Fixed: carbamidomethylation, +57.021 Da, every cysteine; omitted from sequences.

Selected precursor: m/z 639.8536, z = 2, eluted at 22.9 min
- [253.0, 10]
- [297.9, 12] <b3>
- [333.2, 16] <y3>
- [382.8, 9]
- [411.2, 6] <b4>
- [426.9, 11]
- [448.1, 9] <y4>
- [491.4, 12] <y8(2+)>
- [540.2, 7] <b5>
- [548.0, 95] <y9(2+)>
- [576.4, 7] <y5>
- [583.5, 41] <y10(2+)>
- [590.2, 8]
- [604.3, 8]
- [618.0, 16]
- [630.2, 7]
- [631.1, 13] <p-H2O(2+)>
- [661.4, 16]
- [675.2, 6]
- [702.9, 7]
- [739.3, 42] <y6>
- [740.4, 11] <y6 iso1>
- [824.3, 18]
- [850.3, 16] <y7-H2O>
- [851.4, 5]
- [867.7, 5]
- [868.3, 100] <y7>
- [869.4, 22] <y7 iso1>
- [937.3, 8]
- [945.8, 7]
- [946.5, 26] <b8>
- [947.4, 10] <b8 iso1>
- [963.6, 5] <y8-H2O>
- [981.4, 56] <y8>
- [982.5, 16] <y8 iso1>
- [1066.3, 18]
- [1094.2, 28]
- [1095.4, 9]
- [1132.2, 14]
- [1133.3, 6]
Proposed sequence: IALIEYKDGEK
ID confidence: 99%
Alternative assignments: none
Elemental formula: C58H95N13O19; Intensity explained: 71%; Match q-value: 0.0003; Observed mass: 1277.693 Da; Order not fixed by the main ion series: G9-K11

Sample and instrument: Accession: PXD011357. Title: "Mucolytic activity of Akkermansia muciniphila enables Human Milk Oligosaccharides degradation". Origin (species): Akkermansia muciniphila ATCC BAA-835. The sample: strain: Muc T (ATCC BAA-835); material: cells; genotype: wild type; medium: basal medium with 0.5% purified mucin; time: 15 h. Protein cleavage by trypsin. Spectra were recorded on LTQ Orbitrap using CID fragmentation. MS2 resolution: low (0.5 m/z tolerance).